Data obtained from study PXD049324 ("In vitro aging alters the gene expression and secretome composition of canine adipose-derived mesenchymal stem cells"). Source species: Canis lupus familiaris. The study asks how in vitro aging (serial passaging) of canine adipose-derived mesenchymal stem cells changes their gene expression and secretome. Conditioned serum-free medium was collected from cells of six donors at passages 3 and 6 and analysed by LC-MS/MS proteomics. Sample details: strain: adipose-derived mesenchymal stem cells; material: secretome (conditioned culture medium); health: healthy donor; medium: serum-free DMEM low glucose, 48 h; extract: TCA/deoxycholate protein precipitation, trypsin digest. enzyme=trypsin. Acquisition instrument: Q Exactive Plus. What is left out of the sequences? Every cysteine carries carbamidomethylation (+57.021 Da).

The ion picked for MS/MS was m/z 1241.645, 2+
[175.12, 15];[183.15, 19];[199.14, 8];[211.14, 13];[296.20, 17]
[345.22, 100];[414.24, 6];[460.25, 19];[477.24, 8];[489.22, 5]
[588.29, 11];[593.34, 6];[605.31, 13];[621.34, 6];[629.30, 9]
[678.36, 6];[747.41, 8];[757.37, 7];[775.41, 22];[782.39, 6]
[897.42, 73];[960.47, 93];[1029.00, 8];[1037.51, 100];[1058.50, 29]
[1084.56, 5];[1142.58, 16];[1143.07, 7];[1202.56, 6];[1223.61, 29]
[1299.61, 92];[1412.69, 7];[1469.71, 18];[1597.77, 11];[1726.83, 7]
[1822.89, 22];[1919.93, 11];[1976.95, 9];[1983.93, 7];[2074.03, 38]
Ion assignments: 175.12 [y1 +R]; 629.30 [y6]; 1058.50 [y10]; 1202.56 [y12 +GS]; 1299.61 [y13 +P]; 1412.69 [y14 +L]; 1469.71 [y15 +G]; 1597.77 [y16 +Q]; 1822.89 [y19 +PGA]; 1919.93 [y20 +P]; 960.47 [y20²⁺]; 1976.95 [y21 +G]; 2074.03 [y22 +P]; 1037.51 [y22²⁺]; 1142.58 [y24²⁺ +PL]; 199.14 [b2 +VV]; 296.20 [b3 +P]; 1029.00 [y22-NH3²⁺]; 183.15 [int. PL-CO]; 211.14 [int. PL]; 477.24 [int. PGPPGA]
Best match: VVPLPGPPGAQGLPGSPGFQGPQGDR
Reliability: 99%
PTMs: none; Explained intensity: 62%; Bond coverage: 14 of 25; Measured neutral mass: 2481.275 Da